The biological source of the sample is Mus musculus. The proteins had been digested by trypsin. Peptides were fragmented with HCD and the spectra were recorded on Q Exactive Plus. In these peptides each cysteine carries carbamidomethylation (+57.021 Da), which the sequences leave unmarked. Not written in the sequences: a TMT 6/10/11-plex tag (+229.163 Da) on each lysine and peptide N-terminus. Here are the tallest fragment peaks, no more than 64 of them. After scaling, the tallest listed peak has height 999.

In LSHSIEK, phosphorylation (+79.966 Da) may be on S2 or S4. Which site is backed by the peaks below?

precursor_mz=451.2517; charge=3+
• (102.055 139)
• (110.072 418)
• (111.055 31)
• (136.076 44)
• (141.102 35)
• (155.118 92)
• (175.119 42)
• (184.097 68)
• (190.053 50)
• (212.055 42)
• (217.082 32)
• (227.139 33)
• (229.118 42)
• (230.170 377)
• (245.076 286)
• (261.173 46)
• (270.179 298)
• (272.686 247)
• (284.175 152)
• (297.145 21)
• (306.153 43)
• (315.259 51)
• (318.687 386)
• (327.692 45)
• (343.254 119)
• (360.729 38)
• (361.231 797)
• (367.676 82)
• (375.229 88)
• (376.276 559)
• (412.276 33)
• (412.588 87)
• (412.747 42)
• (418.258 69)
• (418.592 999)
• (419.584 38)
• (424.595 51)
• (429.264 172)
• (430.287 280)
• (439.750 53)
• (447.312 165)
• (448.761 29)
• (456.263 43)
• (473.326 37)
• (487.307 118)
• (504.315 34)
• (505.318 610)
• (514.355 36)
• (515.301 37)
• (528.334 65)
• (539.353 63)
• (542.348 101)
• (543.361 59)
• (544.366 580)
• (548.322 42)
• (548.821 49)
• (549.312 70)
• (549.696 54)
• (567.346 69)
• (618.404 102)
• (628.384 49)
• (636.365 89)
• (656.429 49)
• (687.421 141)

The peptide is LSHS[Phospho]IEK, with the modification on S4. ion(s): b3^2 at 284.175, b2 at 430.287 and b3 at 567.346 | fits: S4 | does not fit: S2.

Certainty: high, 99%
Fragment annotation:
376.276 → y1
505.318 → y2
618.404 → y3
343.254 → b1
430.287 → b2
567.346 → b3
284.175 → b3^2
367.676 → b4^2
487.307 → y2-18
687.421 → y4-98
412.747 → y5-98^2
456.263 → y6-98^2
412.276 → b2-18
636.365 → b4-98
318.687 → b4-98^2
375.229 → b5-98^2
439.750 → b6-98^2
315.259 → a1
539.353 → a3
418.592 → precursor-98^3
102.055 → imm E
110.072 → imm H
230.170 → intact tag